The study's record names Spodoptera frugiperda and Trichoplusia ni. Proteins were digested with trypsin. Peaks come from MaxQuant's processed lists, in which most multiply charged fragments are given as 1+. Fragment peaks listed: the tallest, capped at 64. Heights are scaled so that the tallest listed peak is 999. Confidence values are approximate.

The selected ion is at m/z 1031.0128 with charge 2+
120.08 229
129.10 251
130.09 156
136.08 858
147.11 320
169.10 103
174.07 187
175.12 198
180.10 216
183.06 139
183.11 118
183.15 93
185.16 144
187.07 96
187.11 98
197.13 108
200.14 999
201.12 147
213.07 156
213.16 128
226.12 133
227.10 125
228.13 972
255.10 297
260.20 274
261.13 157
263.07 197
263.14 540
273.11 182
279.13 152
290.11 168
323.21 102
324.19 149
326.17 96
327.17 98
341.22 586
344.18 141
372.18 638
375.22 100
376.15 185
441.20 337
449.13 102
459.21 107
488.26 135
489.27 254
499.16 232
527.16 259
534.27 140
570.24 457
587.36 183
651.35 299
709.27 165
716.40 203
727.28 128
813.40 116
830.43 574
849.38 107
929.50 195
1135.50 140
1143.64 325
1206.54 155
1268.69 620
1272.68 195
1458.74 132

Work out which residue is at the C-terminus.
That is lysine (K).

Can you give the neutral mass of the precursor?
Neutral mass: 2060.011 Da; formula: (m/z − 1.00728) × 2.

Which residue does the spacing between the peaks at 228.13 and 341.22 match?
The gap amounts to 113.09; the matching residue is leucine or isoleucine (L/I) at residue mass 113.08.

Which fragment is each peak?
129.10 y1-H2O | 130.09 y1-NH3 | 147.11 y1 | 200.14 a2 | 228.13 b2 | 260.20 y2 | 323.21 b3-H2O | 324.19 b3-NH3 | 326.17 internal EIT-H2O | 341.22 b3 | 344.18 internal EIT | 372.18 internal EEI | 375.22 y3 | 376.15 internal IM[+15.9949]D | 449.13 internal M[+15.9949]DGE | 488.26 b4 | 489.27 y4 | 716.40 y6 | 813.40 y7-NH3 | 830.43 y7 | 929.50 y8 | 1143.64 y10 | 1272.68 y11 | 1458.74 y13

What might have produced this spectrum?
NLIM[+15.9949]DGEEITVNNLNDIK
ID confidence: near certain, 99%

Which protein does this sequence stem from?
SFRICE_012784 (SFRICE_012784, A0A2H1V5N1, Spodoptera frugiperda), residues 1128 to 1145.

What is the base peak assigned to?
The annotation at m/z 200.14 is a2, which stands for the first 2 residues (NL), charge 1+, minus CO.